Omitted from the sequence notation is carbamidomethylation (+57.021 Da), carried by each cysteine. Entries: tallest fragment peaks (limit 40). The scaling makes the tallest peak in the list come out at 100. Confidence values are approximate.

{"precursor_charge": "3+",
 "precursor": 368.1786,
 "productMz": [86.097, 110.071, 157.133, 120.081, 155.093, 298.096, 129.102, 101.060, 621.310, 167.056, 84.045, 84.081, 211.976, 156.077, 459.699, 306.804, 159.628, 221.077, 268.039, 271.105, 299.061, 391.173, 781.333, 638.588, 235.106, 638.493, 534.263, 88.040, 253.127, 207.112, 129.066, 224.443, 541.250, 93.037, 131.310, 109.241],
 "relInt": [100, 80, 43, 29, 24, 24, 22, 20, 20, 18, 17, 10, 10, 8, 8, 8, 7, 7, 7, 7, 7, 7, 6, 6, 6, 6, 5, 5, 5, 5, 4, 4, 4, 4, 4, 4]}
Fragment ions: y2 +HD (271.105); y5 +PRP (621.310); y6 +C (781.333); y6^2+ (391.173); y7^2+ +H (459.699); y7^3+ (306.804); a2 (157.133); internal HC (298.096); L/I immonium (86.097); D immonium (88.040); H immonium (110.071)
Assignment: AIHCPRPHD
Certainty: 0.70
Neutral mass: 1101.514 Da

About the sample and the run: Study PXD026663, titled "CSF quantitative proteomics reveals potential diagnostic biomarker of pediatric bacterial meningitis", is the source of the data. The sample material stems from Homo sapiens. Sample details: material: cerebrospinal fluid. The protein sample was treated with trypsin for digestion. Instrument: Q Exactive. Fragments with a clear isotope pattern were recalculated as singly charged ions.